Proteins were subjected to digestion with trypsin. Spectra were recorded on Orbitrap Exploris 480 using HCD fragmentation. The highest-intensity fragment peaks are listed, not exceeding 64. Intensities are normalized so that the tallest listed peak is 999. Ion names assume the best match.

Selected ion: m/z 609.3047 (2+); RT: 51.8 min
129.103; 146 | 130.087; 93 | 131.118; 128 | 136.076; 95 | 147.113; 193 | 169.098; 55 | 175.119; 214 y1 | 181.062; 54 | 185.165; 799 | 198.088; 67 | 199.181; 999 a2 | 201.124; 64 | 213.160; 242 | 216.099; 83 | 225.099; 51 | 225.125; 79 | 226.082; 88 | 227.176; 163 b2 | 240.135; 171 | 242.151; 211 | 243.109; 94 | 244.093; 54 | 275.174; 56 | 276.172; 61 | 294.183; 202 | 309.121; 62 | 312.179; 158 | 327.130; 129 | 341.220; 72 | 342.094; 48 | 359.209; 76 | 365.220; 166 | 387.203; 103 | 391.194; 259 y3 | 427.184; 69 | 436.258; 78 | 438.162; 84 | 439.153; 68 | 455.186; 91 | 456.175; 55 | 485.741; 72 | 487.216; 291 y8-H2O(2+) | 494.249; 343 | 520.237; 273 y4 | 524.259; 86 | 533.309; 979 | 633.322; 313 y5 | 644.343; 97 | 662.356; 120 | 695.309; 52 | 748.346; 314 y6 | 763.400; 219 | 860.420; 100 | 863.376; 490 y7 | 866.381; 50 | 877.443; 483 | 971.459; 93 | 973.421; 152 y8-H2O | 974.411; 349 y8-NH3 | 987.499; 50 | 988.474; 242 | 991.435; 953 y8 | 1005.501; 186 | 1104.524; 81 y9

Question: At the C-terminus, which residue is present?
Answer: Arginine, R.

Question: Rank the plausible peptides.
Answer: {"LIQDDLESER": "confident"}
Another precursor seems to contribute: VLQNTEPAAFK, charge 2, m/z 609.33; its peaks: y1 147.113, b2 213.160, y2 294.183, b3 341.220, y3 365.220, y4 436.258, y5 533.309, y6 662.356, y7 763.400, y8 877.443, y9 1005.501